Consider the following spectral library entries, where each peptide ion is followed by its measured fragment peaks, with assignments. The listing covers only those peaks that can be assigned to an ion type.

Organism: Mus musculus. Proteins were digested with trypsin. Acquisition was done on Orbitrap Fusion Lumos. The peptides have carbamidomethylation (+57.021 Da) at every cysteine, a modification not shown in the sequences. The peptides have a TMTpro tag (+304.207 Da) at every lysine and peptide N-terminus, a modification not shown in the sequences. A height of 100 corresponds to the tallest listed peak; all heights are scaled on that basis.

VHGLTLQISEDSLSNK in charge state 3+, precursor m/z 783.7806
110.071 9 = immonium H
214.154 4 = internal LQ-28
217.081 5 = internal SE
242.149 3 = internal LQ
305.214 19 = cleaved tag
376.287 8 = a1
404.282 21 = b1
451.319 30 = y1
541.341 28 = b2
565.362 14 = y2
583.863 5 = b8^2
598.362 55 = b3
635.366 4 = y3-17
652.394 27 = y3
683.451 20 = a4
711.446 34 = b4
765.477 5 = y4
794.483 100 = b5-18
812.494 46 = b5
852.509 7 = y5
897.583 9 = a6
907.566 20 = b6-18
925.577 19 = b6
1053.636 38 = b7
1183.615 4 = y8
ID confidence: 99%